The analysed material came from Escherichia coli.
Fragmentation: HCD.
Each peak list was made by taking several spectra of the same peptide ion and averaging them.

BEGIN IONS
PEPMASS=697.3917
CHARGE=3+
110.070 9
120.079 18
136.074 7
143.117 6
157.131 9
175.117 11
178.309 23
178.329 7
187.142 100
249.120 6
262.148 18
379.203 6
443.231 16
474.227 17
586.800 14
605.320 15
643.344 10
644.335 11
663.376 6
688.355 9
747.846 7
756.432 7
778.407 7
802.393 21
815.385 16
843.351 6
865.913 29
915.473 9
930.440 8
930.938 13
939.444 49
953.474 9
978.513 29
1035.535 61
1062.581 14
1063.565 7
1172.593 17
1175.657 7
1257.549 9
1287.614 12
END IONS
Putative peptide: LQHIIN[+0.9840]GTLALINTIPDSR [highly likely, 90%]
Molecular formula: C92H156N26O29; Protein match: Replication restart protein PriA (priA, P17888); Position in protein: 701-719
Marked peaks: y1 (175.117) | y2 (262.148) | y4 (474.227) | y6 (688.355) | y7 (802.393) | y8 (915.473) | b3 (379.203) | b10 (1062.581) | b11 (1175.657) | imm. H (110.070)